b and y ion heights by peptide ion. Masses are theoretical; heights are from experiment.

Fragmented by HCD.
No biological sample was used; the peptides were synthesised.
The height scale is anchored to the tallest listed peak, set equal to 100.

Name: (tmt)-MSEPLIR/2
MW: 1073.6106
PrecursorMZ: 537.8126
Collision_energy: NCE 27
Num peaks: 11
175.119 100 y1
288.203 4 y2
361.211 18 b1
448.243 7 b2
498.340 90 y4
577.285 95 b3
627.382 3 y5
674.338 4 b4
714.414 13 y6
787.422 40 b5
900.506 20 b6

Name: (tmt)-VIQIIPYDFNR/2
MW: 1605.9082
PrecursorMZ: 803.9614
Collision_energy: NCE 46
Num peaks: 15
175.119 48 y1
289.162 8 y2
329.239 84 b1
436.230 65 y3
442.323 53 b2
551.257 6 y4
570.381 100 b3
683.465 27 b4
714.321 2 y5
796.549 5 b5
811.373 16 y6
924.457 4 y7
1037.542 3 y8
1165.600 2 y9
1278.684 3 y10

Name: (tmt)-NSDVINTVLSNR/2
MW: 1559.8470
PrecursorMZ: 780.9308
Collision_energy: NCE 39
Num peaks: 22
175.119 39 y1
289.162 7 y2
344.213 31 b1
345.201 3 y6(2+)
376.194 13 y3
431.245 11 b2
489.278 10 y4
546.272 100 b3
588.346 9 y5
645.341 55 b4
689.394 8 y6
758.425 40 b5
803.437 18 y7
872.468 26 b6
916.521 16 y8
973.515 23 b7
1015.589 45 y9
1072.584 11 b8
1130.616 9 y10
1185.668 6 b9
1217.648 15 y11
1386.743 12 b11

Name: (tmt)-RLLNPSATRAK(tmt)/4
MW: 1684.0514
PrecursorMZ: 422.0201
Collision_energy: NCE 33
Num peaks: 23
193.639 7 b1(2+)
250.181 2 b2(2+)
306.723 4 b3(2+)
320.533 20 y7(3+)
352.734 2 y4(2+)
363.745 26 b4(2+)
376.276 36 y1
386.271 2 b1
388.253 8 y5(2+)
412.271 4 b5(2+)
413.589 16 b9(3+)
431.769 28 y6(2+)
437.268 4 b10(3+)
447.313 32 y2
455.787 19 b6(2+)
480.295 100 y7(2+)
491.306 21 b7(2+)
537.317 19 y8(2+)
541.830 9 b8(2+)
593.859 6 y9(2+)
612.439 4 b3
650.401 5 y10(2+)
726.482 4 b4

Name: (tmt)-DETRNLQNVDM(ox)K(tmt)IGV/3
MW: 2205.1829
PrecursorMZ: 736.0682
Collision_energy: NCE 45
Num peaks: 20
118.086 3 y1
175.108 5 y2
345.197 100 b1
366.198 25 b4(2+)
423.219 23 b5(2+)
474.240 57 b2
479.761 8 b6(2+)
543.791 24 b7(2+)
575.287 28 b3
600.812 46 b8(2+)
645.450 17 y4
650.346 14 b9(2+)
681.387 3 y10(2+)
707.860 93 b10(2+)
731.389 9 b4
845.431 6 b5
958.516 4 b6
1086.574 4 b7
1200.617 9 b8
1414.712 18 b10

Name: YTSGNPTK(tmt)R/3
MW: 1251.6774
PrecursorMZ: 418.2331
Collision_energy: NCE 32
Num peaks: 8
175.119 9 y1
265.118 3 b2
365.742 10 y4(2+)
422.764 3 y5(2+)
451.274 12 y6(2+)
494.790 100 y7(2+)
545.314 88 y8(2+)
730.477 3 y4

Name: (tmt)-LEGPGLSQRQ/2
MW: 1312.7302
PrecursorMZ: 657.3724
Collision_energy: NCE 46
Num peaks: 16
147.076 8 y1
303.178 12 y2
343.254 47 b1
431.236 8 y3
472.297 52 b2
518.268 10 y4
529.318 65 b3
626.371 8 b4
631.352 6 y5
683.393 100 b5
688.374 5 y6
785.426 15 y7
796.477 20 b6
842.448 55 y8
883.509 7 b7
971.490 15 y9

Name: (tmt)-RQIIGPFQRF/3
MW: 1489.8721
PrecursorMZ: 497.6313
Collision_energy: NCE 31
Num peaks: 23
166.086 22 y1
193.639 9 b1(2+)
257.669 13 b2(2+)
314.211 15 b3(2+)
322.187 4 y2
347.687 11 y5(2+)
370.753 15 b4(2+)
376.198 4 y6(2+)
386.271 7 b1
399.263 35 b5(2+)
447.790 13 b6(2+)
450.246 9 y3
521.324 37 b7(2+)
585.353 30 b8(2+)
597.314 15 y4
627.414 11 b3
694.367 37 y5
740.498 4 b4
751.389 100 y6
797.519 7 b5
864.473 26 y7
977.557 13 y8
1105.615 7 y9

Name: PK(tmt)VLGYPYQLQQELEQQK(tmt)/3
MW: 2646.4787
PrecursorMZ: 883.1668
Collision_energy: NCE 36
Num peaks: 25
376.276 71 y1
444.281 8 b6(2+)
455.318 15 b2
492.808 9 b7(2+)
504.334 37 y2
554.386 27 b3
574.339 9 b8(2+)
630.343 8 y8(2+)
632.393 39 y3
638.369 17 b9(2+)
667.470 31 b4
694.911 7 b10(2+)
724.492 26 b5
758.940 4 b11(2+)
761.435 39 y4
822.969 6 b12(2+)
874.520 48 y5
887.555 100 b6
1003.562 38 y6
1131.621 30 y7
1147.671 19 b8
1259.679 19 y8
1275.730 19 b9
1372.763 11 y9
1388.814 10 b10

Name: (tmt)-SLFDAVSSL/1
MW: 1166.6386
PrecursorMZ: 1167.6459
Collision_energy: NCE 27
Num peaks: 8
317.202 8 b1
430.286 16 b2
577.355 20 b3
692.382 82 b4
763.419 57 b5
862.487 100 b6
949.519 36 b7
1036.551 19 b8

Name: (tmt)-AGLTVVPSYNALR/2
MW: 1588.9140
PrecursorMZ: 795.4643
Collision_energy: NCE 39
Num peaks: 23
175.119 89 y1
288.203 10 y2
301.207 60 b1
358.229 73 b2
359.240 22 y3
471.313 58 b3
473.283 7 y4
572.361 89 b4
636.346 6 y5
671.429 100 b5
723.378 4 y6
770.497 94 b6
820.431 57 y7
919.500 22 y8
954.582 6 b8
1018.568 15 y9
1117.646 2 b9
1119.616 22 y10
1231.688 2 b10
1232.700 7 y11
1289.721 17 y12
1302.725 2 b11
1415.810 7 b12

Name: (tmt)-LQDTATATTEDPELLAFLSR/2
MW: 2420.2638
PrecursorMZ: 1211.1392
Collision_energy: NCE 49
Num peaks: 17
175.119 38 y1
262.151 13 y2
343.254 66 b1
375.235 10 y3
471.313 32 b2
522.303 10 y4
586.340 100 b3
593.341 10 y5
687.387 36 b4
706.425 7 y6
758.425 29 b5
819.509 16 y7
859.472 20 b6
930.509 11 b7
1031.557 5 b8
1045.604 53 y9
1376.674 8 b11

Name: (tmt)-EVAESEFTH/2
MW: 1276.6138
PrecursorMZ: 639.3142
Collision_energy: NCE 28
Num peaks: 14
156.077 100 y1
257.124 37 y2
359.213 6 b1
404.193 10 y3
458.281 6 b2
529.318 7 b3
533.235 2 y4
620.267 5 y5
658.361 17 b4
745.393 8 b5
874.436 37 b6
919.416 2 y8
1021.504 26 b7
1122.552 32 b8